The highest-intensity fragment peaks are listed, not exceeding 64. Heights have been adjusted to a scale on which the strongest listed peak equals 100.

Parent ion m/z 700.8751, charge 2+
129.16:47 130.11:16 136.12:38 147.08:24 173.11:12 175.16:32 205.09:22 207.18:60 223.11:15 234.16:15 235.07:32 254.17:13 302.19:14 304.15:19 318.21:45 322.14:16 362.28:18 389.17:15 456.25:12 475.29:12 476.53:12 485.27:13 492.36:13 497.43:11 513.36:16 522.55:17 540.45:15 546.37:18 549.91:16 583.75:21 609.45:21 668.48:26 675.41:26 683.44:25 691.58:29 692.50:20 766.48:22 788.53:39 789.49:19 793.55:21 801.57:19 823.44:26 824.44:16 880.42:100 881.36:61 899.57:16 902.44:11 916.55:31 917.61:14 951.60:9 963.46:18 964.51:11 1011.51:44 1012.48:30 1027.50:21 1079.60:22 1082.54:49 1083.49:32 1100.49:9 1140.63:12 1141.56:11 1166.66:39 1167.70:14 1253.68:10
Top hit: SFSYQLEALKSK
Estimated confidence: high
PTMs: none | Formula: C64H101N15O20 | Calculated mass: 1399.7347 Da | Error: +0.7 ppm | Intensity explained: 35% | Bonds covered: 10 of 11 | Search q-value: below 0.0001 | Protein: Ubiquitin carboxyl-terminal hydrolase 36 (USP36, Q9P275) | Species: Homo sapiens | Order not shown by the fragments: S1-F2
Peaks accounted for:
y1-H2O: 129.16
immonium Y: 136.12
y1: 147.08
a2: 207.18
y2: 234.16
b2: 235.07
b3-H2O: 304.15
b3: 322.14
y3: 362.28
y4: 475.29
b4: 485.27
y9 2+: 540.45
y5: 546.37
y6: 675.41
y7: 788.53
y7 isotope: 789.49
y8-NH3: 899.57
y8: 916.55
y8 isotope: 917.61
y9: 1079.60
y10: 1166.66

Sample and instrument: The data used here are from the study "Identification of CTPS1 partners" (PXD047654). organism=Homo sapiens. Sample conditions: strain: HEK293T; material: cells; extract: GFP-Trap immunoprecipitate, on-bead tryptic digest. Proteins were cut into peptides with trypsin. Peptides were fragmented with HCD and the spectra were recorded on Orbitrap Fusion. Expect fragment mass errors of up to 0.5 m/z.